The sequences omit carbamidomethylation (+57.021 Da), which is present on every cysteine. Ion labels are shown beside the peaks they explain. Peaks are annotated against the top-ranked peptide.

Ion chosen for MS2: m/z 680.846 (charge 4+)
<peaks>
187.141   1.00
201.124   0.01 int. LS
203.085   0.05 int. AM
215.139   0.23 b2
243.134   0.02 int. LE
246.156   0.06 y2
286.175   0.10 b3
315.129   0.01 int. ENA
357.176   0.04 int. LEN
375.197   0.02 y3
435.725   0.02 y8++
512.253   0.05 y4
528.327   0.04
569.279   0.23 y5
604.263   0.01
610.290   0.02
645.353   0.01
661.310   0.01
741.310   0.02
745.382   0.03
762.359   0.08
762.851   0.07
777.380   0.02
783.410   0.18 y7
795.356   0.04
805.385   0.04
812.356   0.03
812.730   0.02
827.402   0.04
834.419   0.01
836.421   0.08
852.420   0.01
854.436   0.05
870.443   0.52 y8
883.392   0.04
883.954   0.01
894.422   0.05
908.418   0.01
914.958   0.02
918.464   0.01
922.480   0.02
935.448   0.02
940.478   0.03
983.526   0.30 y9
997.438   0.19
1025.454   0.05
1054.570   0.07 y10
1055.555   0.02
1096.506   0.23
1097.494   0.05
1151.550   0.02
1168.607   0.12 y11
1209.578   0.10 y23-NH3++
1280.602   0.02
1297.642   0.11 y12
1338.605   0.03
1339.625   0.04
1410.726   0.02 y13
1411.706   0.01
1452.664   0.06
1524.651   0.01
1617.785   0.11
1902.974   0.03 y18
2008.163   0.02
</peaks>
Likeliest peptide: TIAMVCAAHAANVLENALSTLGHEAR, 0.99
Molecular formula: C114H190N36O37S2 | Calculated mass: 2719.3534 Da | Intensity explained: 46% | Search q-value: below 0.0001 | Species: Sordaria macrospora | Measured neutral mass: 2719.355 Da

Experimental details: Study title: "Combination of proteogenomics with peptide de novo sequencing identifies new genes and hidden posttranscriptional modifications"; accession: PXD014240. Sample species: Sordaria macrospora. The protein sample was treated with trypsin for digestion.